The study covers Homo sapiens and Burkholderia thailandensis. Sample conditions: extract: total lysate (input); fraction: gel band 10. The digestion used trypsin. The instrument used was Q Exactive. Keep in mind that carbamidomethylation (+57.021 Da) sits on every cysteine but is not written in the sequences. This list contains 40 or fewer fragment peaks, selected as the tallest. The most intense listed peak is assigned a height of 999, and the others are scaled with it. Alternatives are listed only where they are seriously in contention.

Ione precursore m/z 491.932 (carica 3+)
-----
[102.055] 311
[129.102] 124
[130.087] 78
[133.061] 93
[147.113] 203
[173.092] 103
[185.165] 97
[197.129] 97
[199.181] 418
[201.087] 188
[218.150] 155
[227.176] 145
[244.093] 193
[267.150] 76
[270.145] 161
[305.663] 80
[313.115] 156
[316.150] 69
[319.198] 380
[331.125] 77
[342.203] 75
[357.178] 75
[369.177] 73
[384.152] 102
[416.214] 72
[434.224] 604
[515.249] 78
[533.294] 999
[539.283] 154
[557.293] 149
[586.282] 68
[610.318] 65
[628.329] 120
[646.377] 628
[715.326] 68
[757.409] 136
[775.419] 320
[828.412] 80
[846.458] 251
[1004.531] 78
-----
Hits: {"LIDQSAAEIVDTAK": "99%"}
Modifications: none | Calculated monoisotopic mass: 1472.7722 Da | Bond coverage: 12 of 13 | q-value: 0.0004 | Protein match: Small ribosomal subunit protein uS10 (rpsJ, Q2SU26) | Observed mass: 1472.774 Da
Peak assignments: y1+ at 147.11, y2+ at 218.15, y3+ at 319.20, y4+ at 434.22, y5+ at 533.29, y5++ at 267.15, y6+ at 646.38, y7+ at 775.42, y8+ at 846.46, y10+ at 1004.53, b2+ at 227.18, b3+ at 342.20, b5+ at 557.29, b6+ at 628.33, b8+ at 828.41, y1-H2O+ at 129.10, y1-NH3+ at 130.09, y4-H2O+ at 416.21, y7-H2O+ at 757.41, b5-H2O+ at 539.28, b6-H2O+ at 610.32, a2+ at 199.18, int(TA) at 173.09, int(AE) at 201.09, int(DQ) at 244.09, int(DQS-H2O) at 313.12, int(VDT) at 316.15, int(DQS) at 331.13, int(IDQ) at 357.18, immonium E at 102.06